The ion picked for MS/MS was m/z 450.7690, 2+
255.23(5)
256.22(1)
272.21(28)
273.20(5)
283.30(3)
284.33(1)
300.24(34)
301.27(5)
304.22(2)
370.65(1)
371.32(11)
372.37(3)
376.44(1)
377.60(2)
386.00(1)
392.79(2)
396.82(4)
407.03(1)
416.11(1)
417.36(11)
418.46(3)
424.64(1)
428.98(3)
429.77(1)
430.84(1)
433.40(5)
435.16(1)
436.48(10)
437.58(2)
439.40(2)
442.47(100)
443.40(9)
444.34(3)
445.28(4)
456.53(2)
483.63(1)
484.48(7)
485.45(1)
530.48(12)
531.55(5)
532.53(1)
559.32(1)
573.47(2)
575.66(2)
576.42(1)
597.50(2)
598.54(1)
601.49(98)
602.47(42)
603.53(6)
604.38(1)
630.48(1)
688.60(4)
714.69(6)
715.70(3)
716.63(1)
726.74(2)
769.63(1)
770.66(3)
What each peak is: y3 (417.36), y4 (530.48), y5 (601.49), y6 (714.69), b2 (300.24), b3 (371.32), b4 (484.48), b5 (597.50), a2 (272.21), b3 iso1 (372.37), y3 iso1 (418.46), b4 iso1 (485.45), y4 iso1 (531.55), y5 iso1 (602.47), y6 iso1 (715.70)
Top hit: WLALLER
Est. probability: 99%
Other contenders: none
Modified residues: none
Elemental formula: C43H69N11O10
Calculated monoisotopic mass: 899.5229 Da
Error: +0.6 ppm
Intensity explained: 56%
Bond coverage: 5 of 6
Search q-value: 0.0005
Order not fixed by the main ion series: E6-R7

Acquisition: Material from Selaginella moellendorffii was analysed. Experimental condition: run type: fraction series; material: green tissue; extract: native protein extract, size exclusion chromatography; fraction: SEC fraction 23. Peptides were generated by digestion with trypsin. The peptides were measured on Orbitrap Fusion Lumos. Expect fragment mass errors of up to 0.5 m/z.